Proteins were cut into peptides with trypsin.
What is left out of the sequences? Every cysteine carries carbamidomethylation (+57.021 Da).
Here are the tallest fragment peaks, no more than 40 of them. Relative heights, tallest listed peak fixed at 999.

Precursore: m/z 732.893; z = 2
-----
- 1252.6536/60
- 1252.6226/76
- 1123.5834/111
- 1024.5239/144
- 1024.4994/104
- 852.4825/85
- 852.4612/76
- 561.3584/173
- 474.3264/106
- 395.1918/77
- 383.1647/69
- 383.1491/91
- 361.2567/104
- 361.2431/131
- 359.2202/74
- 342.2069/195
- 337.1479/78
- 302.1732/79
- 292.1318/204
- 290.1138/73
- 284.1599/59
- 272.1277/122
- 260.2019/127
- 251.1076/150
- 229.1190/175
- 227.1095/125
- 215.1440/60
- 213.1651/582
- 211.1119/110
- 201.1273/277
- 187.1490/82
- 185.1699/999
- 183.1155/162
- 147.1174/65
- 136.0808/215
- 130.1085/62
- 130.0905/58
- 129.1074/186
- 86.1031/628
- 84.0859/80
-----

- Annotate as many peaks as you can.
  185.1699	a2
213.1651	b2
201.1273	internal SL
292.1318	internal YQ
342.2069	b3
229.1190	internal VE
561.3584	y5
183.1155	internal SL-18
1024.5239	y9
361.2431	y3
260.2019	y2
272.1277	internal VGD
1123.5834	y10
211.1119	internal VE-18
474.3264	y4
852.4825	y7
302.1732	internal SLT
147.1174	y1
1252.6536	y11
284.1599	internal SLT-18
130.0905	y1-17

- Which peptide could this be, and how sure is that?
  IVEVGDYQSLTLK (prob. 0.99)

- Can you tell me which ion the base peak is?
  The peak at m/z 185.1699 is the ion a2, which here means the first 2 residues (IV), charge 1+, minus CO.